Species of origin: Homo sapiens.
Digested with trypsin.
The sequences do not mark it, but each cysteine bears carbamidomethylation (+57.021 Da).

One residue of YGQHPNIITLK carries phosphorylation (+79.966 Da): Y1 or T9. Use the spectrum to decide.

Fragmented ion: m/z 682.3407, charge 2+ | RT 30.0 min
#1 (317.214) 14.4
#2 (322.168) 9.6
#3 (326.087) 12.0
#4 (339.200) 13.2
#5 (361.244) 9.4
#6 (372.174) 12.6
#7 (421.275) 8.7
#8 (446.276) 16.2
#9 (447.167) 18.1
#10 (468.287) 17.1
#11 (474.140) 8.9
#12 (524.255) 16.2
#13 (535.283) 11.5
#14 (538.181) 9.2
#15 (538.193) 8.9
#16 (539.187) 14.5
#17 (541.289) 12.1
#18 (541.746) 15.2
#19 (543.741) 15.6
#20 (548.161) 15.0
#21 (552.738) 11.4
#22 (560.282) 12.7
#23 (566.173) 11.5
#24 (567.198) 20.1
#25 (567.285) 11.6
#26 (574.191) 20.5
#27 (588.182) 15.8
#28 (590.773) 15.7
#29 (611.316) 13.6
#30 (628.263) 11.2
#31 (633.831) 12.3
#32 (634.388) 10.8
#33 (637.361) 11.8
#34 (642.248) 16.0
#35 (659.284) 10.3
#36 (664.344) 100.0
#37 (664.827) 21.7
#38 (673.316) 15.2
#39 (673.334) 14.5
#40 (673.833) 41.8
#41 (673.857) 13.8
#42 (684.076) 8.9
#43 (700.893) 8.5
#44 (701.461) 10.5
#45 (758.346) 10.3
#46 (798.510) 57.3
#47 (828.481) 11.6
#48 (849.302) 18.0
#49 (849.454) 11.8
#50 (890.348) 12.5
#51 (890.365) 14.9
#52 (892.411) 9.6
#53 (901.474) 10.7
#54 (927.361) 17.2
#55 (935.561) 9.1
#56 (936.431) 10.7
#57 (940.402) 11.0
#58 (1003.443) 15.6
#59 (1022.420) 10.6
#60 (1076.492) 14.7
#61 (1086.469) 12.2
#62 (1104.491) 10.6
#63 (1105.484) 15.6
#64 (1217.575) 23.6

The ions y8(2+) at 468.287, y7 at 798.510 and b8 at 1003.443 fit Y1 and not T9. The answer is Y1, corresponding to Y[Phospho]GQHPNIITLK.

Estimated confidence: 99%
Matched peaks: {"361.244": "y3", "468.287": "y8(2+)", "538.181": "a4", "543.741": "b9-18(2+)", "548.161": "b4-18", "552.738": "b9(2+)", "566.173": "b4", "673.334": "p-18(2+)", "673.833": "p-17(2+)", "701.461": "y6", "798.510": "y7", "890.348": "b7", "935.561": "y8", "1003.443": "b8", "1076.492": "a9", "1086.469": "b9-18", "1104.491": "b9", "1217.575": "b10"}